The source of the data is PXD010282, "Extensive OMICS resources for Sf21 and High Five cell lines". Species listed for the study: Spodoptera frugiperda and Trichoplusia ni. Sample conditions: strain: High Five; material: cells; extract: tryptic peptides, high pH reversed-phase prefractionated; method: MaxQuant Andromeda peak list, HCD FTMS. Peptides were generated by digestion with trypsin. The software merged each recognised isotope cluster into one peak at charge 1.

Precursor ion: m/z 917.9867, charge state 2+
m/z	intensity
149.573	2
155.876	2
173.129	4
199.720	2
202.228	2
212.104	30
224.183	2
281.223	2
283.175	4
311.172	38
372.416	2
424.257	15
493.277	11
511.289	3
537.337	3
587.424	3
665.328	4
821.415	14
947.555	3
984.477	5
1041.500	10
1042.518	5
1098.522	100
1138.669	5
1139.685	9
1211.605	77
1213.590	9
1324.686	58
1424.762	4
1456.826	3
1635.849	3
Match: SLPNVILGGYGVTSSGSAR
Confidence: highly likely
Modifications: none
Calculated monoisotopic mass: 1833.9585 Da
Precursor mass error: +0.2 ppm
Cleavages seen: 7 of 18
Order taken from the database: S1-V5, G11-V12, T13-R19
Fragment ions: 173.13 (a2); 212.10 (int. PN); 311.17 (int. PNV); 424.26 (int. LPNV); 493.28 (b5-H2O); 511.29 (b5); 665.33 (y7); 821.42 (y9); 984.48 (y10); 1041.50 (y11); 1098.52 (y12); 1211.61 (y13); 1324.69 (y14)